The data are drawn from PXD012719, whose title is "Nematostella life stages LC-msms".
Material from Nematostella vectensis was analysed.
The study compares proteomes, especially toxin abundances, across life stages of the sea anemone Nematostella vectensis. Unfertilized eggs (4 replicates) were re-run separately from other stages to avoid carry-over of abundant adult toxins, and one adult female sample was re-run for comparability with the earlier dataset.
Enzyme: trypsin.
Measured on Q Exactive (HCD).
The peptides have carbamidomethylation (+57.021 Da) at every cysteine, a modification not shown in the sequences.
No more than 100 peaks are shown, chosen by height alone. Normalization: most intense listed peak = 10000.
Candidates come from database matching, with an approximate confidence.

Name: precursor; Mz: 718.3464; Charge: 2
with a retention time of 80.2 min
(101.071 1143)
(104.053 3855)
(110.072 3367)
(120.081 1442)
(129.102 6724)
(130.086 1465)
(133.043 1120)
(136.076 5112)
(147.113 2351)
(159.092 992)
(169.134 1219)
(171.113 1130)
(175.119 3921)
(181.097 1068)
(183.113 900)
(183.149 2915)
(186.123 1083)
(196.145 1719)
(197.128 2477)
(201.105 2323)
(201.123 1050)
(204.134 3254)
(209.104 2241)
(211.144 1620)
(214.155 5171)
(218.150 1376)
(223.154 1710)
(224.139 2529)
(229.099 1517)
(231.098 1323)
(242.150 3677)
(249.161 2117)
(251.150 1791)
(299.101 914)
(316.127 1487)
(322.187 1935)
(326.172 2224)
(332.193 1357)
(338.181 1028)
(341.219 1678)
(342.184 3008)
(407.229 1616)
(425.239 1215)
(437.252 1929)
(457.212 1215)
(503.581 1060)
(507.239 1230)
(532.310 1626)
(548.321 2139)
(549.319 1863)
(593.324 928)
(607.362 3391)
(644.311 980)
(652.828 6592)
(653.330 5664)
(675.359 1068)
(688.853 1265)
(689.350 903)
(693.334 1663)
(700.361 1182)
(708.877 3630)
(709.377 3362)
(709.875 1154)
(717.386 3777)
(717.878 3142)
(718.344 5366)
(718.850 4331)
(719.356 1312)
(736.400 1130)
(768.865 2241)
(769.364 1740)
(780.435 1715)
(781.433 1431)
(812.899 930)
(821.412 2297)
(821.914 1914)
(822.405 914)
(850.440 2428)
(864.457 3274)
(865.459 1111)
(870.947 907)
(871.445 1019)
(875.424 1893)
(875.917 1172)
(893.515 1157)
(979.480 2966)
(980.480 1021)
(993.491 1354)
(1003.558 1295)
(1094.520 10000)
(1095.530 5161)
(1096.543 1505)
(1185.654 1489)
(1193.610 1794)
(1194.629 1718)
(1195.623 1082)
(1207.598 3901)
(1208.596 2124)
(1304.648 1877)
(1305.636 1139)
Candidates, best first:
1. MPLDENEGIYVR (confidence 99%)
Modifications: none
Calculated monoisotopic mass: 1434.6813 Da
Cleavages seen: 9 of 11
Precursor neutral mass: 1434.678 Da
Peptide ends: one end was not made by the enzyme
Order not shown by the fragments: G8-I9, Y10-V11
Assignments: y9 1094.52; y11^2 652.83; y11^2 M+1 653.33; parent^2 718.34; y9 M+1 1095.53; Imm-Y 136.08; parent^2 M+1 718.85; y1 175.12; y10 1207.60; Imm-M 104.05; y5 607.36; b3 342.18; y8 979.48; y7 850.44; a2 201.11; internal PLD 326.17; y10 M+1 1208.60; y3 437.25; y11 1304.65; b2 229.10; parent^2 M+2 719.36; b4 457.21; y6 736.40; y8 M+1 980.48; y11-NH3^2 644.31